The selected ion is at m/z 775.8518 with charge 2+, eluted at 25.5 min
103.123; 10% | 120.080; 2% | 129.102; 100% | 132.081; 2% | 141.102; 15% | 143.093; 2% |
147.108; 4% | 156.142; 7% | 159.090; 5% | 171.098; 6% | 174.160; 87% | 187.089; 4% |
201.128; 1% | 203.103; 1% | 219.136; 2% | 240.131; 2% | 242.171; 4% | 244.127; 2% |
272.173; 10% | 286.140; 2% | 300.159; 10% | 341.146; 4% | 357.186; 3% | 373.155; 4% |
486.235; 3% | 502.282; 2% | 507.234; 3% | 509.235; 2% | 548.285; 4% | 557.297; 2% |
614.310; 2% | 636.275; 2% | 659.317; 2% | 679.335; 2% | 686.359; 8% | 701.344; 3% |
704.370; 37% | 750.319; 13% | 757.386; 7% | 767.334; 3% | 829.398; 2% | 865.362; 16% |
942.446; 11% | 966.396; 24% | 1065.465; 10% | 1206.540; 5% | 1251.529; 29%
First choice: LWGEVTENDSMNR, firm, 99%
Modifications: none | Molecular formula: C64H99N19O24S | Explained intensity: 18% | Stretches of unproven order: L1-W2, G3-E4, T6-D9, S10-R13
Interpreted peaks:
ion	m/z
y11	1251.529
y8	966.396
y9	1065.465
a2	272.173
imm W	159.090
y4	507.234
parent-17^2+	767.334
b4	486.235
GEV internal	286.140

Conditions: Enzyme used for proteolysis: trypsin.